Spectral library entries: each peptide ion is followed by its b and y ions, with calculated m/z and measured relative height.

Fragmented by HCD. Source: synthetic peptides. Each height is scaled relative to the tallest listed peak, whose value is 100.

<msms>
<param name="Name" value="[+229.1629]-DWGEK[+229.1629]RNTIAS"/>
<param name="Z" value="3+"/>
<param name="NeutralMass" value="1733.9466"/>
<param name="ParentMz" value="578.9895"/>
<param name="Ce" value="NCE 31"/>
<mz>106.050 177.087 345.197 509.814 531.276 537.803 574.335 588.298 602.846 615.853 661.363 695.886 717.341 723.399 779.941 815.459</mz>
<int>5 11 69 98 6 18 6 6 9 5 2 100 33 3 3 4</int>
<annotation>"y1" "y2" "b1" "y7 2+" "b2" "b5 2+" "y8 2+" "b3" "y9 2+" "b6 2+" "y6" "y10 2+" "b4" "b8 2+" "b9 2+" "b10 2+"</annotation>
</msms>

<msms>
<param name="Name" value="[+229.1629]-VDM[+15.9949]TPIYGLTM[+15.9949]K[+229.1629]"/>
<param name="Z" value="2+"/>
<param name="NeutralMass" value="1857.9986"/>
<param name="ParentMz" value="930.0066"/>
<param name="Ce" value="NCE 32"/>
<mz>329.239 376.276 444.266 523.311 584.336 591.301 624.359 692.349 737.443 789.401 794.464 902.485 957.528 1065.549 1070.612 1122.570 1167.665 1235.654 1268.712 1336.702 1415.748 1483.737 1530.775</mz>
<int>43 39 100 12 11 19 14 37 5 2 20 17 18 15 2 9 51 8 8 6 5 1 5</int>
<annotation>"b1" "y1" "b2" "y2" "y8 2+" "b3" "y3" "b4" "y4" "b5" "y5" "b6" "y6" "b7" "y7" "b8" "y8" "b9" "y9" "b10" "y10" "b11" "y11"</annotation>
</msms>

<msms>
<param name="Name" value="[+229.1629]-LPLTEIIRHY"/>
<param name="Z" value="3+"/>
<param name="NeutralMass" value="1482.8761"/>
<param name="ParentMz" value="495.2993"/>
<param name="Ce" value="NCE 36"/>
<mz>182.081 294.666 319.140 343.254 351.208 440.307 466.253 475.241 553.391 583.379 588.325 651.908 654.439 701.409 783.481 830.452 896.565 931.500 1044.584</mz>
<int>5 2 10 100 4 10 1 12 41 9 37 2 13 31 18 25 3 18 2</int>
<annotation>"y1" "y4 2+" "y2" "b1" "y5 2+" "b2" "y7 2+" "y3" "b3" "b8 2+" "y4" "b9 2+" "b4" "y5" "b5" "y6" "b6" "y7" "y8"</annotation>
</msms>

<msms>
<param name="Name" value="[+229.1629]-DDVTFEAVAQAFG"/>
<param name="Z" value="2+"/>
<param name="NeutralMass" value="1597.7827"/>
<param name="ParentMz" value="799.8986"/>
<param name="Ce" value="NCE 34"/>
<mz>223.108 345.197 460.224 559.292 660.340 807.409 936.451 1007.488 1106.557 1177.594</mz>
<int>9 4 11 14 35 34 43 100 28 20</int>
<annotation>"y2" "b1" "b2" "b3" "b4" "b5" "b6" "b7" "b8" "b9"</annotation>
</msms>

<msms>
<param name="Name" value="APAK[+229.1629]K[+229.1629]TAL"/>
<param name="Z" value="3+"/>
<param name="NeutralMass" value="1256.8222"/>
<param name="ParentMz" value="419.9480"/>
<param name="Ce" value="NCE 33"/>
<mz>132.102 169.097 203.139 240.134 299.200 477.829 509.855 528.352 545.373 563.871 593.900 661.445</mz>
<int>24 33 14 10 19 51 39 36 100 11 52 33</int>
<annotation>"y1" "b2" "y2" "b3" "b4 2+" "b5 2+" "y5 2+" "b6 2+" "y6 2+" "b7 2+" "y7 2+" "y4"</annotation>
</msms>

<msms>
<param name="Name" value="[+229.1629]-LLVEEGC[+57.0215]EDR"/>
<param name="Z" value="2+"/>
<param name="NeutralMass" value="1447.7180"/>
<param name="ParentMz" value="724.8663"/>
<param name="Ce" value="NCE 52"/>
<mz>175.119 290.146 343.254 419.188 456.338 555.407 579.219 636.241 684.449 765.283 813.492 894.326</mz>
<int>96 25 100 3 68 26 2 8 15 2 2 1</int>
<annotation>"y1" "y2" "b1" "y3" "b2" "b3" "y4" "y5" "b4" "y6" "b5" "y7"</annotation>
</msms>

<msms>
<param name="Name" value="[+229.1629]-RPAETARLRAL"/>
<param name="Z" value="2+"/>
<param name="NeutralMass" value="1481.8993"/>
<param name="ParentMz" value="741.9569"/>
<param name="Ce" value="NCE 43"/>
<mz>132.102 203.139 359.240 386.271 392.729 472.324 506.298 549.325 562.841 628.425 640.891 676.410 683.404 800.510 855.489 1011.590 1097.643 1124.674</mz>
<int>4 5 16 100 2 14 11 4 6 3 13 6 10 9 6 4 42 3</int>
<annotation>"y1" "y2" "y3" "b1" "b5 2+" "y4" "b7 2+" "y10 2+" "b8 2+" "y5" "b9 2+" "b10 2+" "b4" "y7" "b6" "b7" "y10" "b8"</annotation>
</msms>

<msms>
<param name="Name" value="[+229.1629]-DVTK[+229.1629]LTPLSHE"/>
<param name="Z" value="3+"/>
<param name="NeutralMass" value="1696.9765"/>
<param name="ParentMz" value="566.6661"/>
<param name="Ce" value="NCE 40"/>
<mz>148.060 285.119 345.197 372.151 444.266 451.789 508.331 558.855 582.288 607.381 663.924 707.440 902.571 1015.655 1116.703</mz>
<int>2 48 15 16 7 47 48 100 6 8 30 15 1 2 2</int>
<annotation>"y1" "y2" "b1" "y3" "b2" "b4 2+" "b5 2+" "b6 2+" "y5" "b7 2+" "b8 2+" "b9 2+" "b4" "b5" "b6"</annotation>
</msms>

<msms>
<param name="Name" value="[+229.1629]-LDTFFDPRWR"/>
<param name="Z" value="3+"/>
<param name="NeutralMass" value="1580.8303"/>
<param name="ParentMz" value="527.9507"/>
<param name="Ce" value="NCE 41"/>
<mz>175.119 259.153 307.680 343.254 361.198 458.281 559.329 614.352 706.397 853.466 968.493</mz>
<int>10 3 100 5 11 16 9 3 5 2 9</int>
<annotation>"y1" "y3 2+" "y4 2+" "b1" "y2" "b2" "b3" "y4" "b4" "b5" "b6"</annotation>
</msms>

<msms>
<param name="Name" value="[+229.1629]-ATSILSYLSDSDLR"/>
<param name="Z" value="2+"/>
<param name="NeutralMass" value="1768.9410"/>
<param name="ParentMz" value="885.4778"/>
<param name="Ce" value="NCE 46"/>
<mz>175.119 288.203 301.207 402.255 489.287 490.262 602.371 605.289 692.321 715.455 802.487 805.405 1055.500 1168.584</mz>
<int>45 100 23 18 39 12 23 1 1 13 10 1 1 1</int>
<annotation>"y1" "y2" "b1" "b2" "b3" "y4" "b4" "y5" "y6" "b5" "b6" "y7" "y9" "y10"</annotation>
</msms>